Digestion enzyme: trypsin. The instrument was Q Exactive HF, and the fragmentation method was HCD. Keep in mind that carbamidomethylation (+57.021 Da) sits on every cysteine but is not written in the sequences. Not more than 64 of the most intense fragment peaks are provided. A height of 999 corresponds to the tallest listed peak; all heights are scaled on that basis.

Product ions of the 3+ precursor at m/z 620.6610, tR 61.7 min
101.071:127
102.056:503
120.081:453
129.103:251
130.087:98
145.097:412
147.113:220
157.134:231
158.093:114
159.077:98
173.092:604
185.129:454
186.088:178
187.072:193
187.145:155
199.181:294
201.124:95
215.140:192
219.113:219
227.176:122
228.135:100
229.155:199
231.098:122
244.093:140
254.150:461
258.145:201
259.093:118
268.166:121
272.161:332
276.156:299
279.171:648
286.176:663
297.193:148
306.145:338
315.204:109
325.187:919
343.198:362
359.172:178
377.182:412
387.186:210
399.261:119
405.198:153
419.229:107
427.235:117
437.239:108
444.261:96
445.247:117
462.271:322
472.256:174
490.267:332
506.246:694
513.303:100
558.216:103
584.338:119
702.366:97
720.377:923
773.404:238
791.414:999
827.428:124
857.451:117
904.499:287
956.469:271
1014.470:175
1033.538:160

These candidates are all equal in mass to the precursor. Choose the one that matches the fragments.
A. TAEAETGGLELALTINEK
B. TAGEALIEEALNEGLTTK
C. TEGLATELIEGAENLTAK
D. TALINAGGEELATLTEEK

D, namely TALINAGGEELATLTEEK. Number of matched b and y ions: 3 for A, 2 for B, 2 for C and 15 for D.

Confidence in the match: firm, 99%
Fragment ions:
791.414  y7
720.377  y6
506.246  y4
286.176  b3
173.092  b2
102.056  E immonium
185.129  int AL
145.097  a2
276.156  y2
199.181  int LI-CO
904.499  y8
956.469  b10
129.103  y1-H2O
773.404  y7-H2O
157.134  int AL-CO
147.113  y1
387.186  y3-H2O
258.145  y2-H2O
187.072  int GE
215.140  int TL
186.088  int NA
1033.538  y9
187.145  int TL-CO
405.198  y3
244.093  int GGE
827.428  b9
227.176  int LI
231.098  int TE
268.166  b3-H2O
399.261  b4
584.338  b6
259.093  int EE
158.093  int NA-CO
513.303  b5
228.135  int IN
130.087  y1-NH3
159.077  int GE-CO
702.366  y6-H2O